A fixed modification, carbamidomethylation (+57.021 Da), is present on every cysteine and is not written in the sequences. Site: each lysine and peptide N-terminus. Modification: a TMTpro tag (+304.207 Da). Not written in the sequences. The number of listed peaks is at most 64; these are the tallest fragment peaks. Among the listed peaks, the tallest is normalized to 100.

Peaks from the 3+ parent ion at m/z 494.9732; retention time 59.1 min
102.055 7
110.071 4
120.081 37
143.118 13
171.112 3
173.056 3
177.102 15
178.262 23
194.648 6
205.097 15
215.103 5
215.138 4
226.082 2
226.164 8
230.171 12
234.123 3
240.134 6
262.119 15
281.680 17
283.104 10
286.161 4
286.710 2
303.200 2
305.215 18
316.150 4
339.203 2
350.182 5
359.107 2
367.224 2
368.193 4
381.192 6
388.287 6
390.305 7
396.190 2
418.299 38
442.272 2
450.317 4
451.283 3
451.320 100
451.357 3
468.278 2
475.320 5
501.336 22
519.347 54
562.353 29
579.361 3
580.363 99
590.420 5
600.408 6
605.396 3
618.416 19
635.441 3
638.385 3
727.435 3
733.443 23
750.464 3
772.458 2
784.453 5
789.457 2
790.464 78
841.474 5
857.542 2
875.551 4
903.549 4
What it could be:
1. LTVDGLEK (confidence 99%)
Mods: only the fixed ones; Formula: C54[13C]14H117N11[15N]4O20; Monoisotopic mass: 1481.8950 Da; Bond coverage: 7 of 7; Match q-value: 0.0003; Taxon: Mus musculus
Identified fragments:
- E immonium, 102.06
- int(GL-CO), 143.12
- int(GL), 171.11
- int(DG), 173.06
- int(VD), 215.10
- y1++, 226.16
- y2-H2O++, 281.68
- cleaved tag, 305.22
- int(TVD), 316.15
- y4-NH3++, 367.22
- a1+, 390.31
- b1+, 418.30
- y1+, 451.32
- b2-H2O+, 501.34
- b2+, 519.35
- y2-H2O+, 562.35
- y2+, 580.36
- a3+, 590.42
- b3-H2O+, 600.41
- b3+, 618.42
- b4+, 733.44
- y4+, 750.46
- b5-H2O+, 772.46
- b5+, 790.46
- a6+, 875.55
- b6+, 903.55

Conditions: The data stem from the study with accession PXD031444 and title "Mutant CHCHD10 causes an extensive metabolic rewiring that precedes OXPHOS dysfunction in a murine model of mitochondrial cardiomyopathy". The sample analysed here came from Mus musculus. The protein sample was treated with trypsin for digestion. Peptides were fragmented with HCD and the spectra were recorded on Orbitrap Fusion Lumos.